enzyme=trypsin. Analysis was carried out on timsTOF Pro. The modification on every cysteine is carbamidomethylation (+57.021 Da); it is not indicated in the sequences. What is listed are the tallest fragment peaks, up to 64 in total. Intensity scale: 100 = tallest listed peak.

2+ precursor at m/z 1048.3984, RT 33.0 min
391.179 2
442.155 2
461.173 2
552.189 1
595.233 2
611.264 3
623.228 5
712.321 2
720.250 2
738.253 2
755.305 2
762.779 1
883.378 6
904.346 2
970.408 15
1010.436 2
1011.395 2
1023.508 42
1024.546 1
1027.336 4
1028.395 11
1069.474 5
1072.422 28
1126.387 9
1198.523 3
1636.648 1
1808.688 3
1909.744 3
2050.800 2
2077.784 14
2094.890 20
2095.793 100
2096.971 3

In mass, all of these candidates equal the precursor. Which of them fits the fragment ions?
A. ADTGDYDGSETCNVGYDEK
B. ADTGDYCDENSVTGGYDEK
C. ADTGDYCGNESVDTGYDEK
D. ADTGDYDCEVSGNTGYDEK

The answer is D. Matched b and y ions per candidate: 7 for A, 9 for B, 7 for C and 14 for D.

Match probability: 99%
Peak annotations:
| m/z | ion |
|---|---|
| 391.18 | y3 |
| 442.16 | b5-H2O |
| 595.23 | a6 |
| 611.26 | y5 |
| 623.23 | b6 |
| 712.32 | y6 |
| 720.25 | b7-H2O |
| 738.25 | b7 |
| 883.38 | y8 |
| 970.41 | y9 |
| 1027.34 | b9 |
| 1069.47 | y10 |
| 1126.39 | b10 |
| 1198.52 | y11 |
| 1636.65 | y14 |
| 1808.69 | y16 |
| 1909.74 | y17 |
| 2095.79 | p |